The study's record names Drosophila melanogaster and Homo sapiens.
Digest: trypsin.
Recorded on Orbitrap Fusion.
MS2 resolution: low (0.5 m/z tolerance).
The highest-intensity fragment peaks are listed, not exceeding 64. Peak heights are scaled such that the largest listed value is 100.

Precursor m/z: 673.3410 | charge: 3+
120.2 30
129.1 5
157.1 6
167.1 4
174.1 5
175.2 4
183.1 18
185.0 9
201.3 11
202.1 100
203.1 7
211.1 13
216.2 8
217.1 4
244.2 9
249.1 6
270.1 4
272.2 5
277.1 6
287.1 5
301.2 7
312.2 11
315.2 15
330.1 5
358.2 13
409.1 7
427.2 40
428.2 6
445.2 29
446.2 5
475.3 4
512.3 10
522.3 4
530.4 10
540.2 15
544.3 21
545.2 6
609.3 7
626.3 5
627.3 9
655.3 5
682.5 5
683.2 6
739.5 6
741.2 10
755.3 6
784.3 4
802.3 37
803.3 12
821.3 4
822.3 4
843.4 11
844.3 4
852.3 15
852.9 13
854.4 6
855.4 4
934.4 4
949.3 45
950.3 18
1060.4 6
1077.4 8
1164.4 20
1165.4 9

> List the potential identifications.
SNIPLTDISQFEEVSGGPK
Posterior probability: 99%

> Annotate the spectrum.
  244.2 y2
  301.2 y3
  358.2 y4
  445.2 y5
  544.3 y6
  802.3 y8
  949.3 y9
  475.3 y9^2
  1077.4 y10
  1164.4 y11
  852.3 y16^2
  202.1 b2
  315.2 b3
  626.3 b6
  741.2 b7
  854.4 b8
  129.1 y1-H2O
  427.2 y5-H2O
  655.3 y7-H2O
  784.3 y8-H2O
  530.4 y10-H2O^2
  843.4 y16-H2O^2
  185.0 b2-NH3
  174.1 a2
  287.1 a3
  120.2 immonium F
  446.2 y5+i
  545.2 y6+i
  803.3 y8+i
  855.4 b8+i
  950.3 y9+i
  1165.4 y11+i